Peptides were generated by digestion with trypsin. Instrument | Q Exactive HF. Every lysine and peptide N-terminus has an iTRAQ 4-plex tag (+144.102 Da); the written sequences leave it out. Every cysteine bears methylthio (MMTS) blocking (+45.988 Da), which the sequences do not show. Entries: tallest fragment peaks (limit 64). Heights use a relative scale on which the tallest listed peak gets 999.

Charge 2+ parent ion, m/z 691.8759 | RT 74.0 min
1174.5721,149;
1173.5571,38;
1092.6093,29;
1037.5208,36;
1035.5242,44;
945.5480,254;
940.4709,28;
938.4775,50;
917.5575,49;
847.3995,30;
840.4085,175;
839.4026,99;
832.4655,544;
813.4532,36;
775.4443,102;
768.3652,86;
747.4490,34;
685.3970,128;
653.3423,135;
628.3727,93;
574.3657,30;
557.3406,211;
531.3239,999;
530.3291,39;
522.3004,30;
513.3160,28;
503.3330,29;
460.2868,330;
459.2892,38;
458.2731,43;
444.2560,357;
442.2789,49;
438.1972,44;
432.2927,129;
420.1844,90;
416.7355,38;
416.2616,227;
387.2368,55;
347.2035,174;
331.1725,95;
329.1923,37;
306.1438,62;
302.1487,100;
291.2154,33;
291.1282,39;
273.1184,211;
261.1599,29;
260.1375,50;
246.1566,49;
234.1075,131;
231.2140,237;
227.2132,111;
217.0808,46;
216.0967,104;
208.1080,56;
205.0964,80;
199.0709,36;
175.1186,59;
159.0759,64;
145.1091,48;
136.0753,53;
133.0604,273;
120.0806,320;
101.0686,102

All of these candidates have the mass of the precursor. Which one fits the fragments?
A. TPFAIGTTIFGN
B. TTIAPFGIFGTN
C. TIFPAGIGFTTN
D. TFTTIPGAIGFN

B

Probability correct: 0.99
Assignments: 120.08 [F immonium], 133.06 [y1], 145.11 [whole tag], 159.08 [int. GT], 205.10 [int. FG], 216.10 [y2-H2O], 217.08 [y2-NH3], 234.11 [y2], 246.16 [b1], 261.16 [int. IF], 273.12 [y3-H2O], 291.13 [y3], 302.15 [int. PFG], 306.14 [int. FGT], 329.19 [b2-H2O], 347.20 [b2], 420.18 [y4-H2O], 432.29 [a3], 438.20 [y4], 442.28 [b3-H2O], 460.29 [b3], 503.33 [a4], 513.32 [b4-H2O], 531.32 [b4], 628.37 [b5], 747.45 [a6], 775.44 [b6], 832.47 [b7], 917.56 [a8], 945.55 [b8], 1092.61 [b9]